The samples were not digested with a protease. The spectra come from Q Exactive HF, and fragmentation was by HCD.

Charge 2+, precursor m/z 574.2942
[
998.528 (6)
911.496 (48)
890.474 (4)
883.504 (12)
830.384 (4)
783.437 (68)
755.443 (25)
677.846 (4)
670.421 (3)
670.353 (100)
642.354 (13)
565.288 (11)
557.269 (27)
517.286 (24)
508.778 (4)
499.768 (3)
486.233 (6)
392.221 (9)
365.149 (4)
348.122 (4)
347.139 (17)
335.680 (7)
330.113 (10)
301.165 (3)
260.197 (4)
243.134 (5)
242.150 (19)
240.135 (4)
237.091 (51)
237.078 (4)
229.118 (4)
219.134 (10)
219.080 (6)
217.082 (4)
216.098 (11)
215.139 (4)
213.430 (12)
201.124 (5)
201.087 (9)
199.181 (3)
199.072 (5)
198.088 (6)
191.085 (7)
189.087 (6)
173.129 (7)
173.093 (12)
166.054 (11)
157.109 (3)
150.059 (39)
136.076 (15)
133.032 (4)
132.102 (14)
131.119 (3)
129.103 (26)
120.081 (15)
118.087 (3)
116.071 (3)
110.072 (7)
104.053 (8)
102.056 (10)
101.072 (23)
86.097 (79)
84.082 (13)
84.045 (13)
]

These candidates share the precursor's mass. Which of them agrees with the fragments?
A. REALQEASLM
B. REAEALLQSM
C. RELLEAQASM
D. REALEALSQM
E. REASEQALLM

B.

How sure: 99%
Assignments: y1 at 150.059; y2 at 237.091; y3 at 365.149; b4 at 486.233; b5 at 557.269; b6 at 670.353; b6(2+) at 335.680; b7 at 783.437; b7(2+) at 392.221; b8 at 911.496; b9 at 998.528; b9(2+) at 499.768; y2-H2O at 219.080; y3-H2O at 347.139; y3-NH3 at 348.122; a6 at 642.354; a7 at 755.443; a8 at 883.504; p-H2O(2+) at 565.288; internal EA-CO at 173.093; internal QS-H2O at 198.088; internal EA at 201.087; internal QS at 216.098; internal LQ at 242.150; immonium E-H2O at 84.045; immonium L/I at 86.097; immonium Q at 101.072; immonium E at 102.056; immonium M at 104.053